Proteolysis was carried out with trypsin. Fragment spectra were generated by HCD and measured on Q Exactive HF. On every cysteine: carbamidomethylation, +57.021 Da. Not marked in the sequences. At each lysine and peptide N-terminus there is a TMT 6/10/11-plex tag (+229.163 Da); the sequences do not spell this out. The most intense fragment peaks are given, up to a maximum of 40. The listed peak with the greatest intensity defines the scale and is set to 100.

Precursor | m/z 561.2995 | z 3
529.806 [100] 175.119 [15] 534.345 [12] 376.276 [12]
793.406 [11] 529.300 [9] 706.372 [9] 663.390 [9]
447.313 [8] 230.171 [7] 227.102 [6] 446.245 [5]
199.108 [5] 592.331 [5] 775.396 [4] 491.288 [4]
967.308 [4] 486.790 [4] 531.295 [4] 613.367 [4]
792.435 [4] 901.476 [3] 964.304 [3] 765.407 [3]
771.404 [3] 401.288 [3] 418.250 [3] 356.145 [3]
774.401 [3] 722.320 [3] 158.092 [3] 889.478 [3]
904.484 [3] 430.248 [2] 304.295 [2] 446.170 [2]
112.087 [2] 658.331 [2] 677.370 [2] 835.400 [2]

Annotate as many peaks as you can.
376.276 is y1 +K; 447.313 is y2 +A; 534.345 is y3 +S; 663.390 is y4 +E; 792.435 is y5 +E; 889.478 is y6 +P; 491.288 is b2 +NF; 592.331 is b3 +T; 706.372 is b4 +N; 793.406 is b5 +S; 775.396 is b5-18; 765.407 is a5; 356.145 is internal PEE; 230.171 is whole tag

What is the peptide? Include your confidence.
1. NFTNSPEESAK (secure, 99%)

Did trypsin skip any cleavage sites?
Zero missed sites.

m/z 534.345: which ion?
The peak at m/z 534.345 is the ion y3, which here means the last 3 residues (SAK), charge 1+.

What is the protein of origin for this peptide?
Protein IMPACT (Impact, Q5GFD9), residues 291 to 301.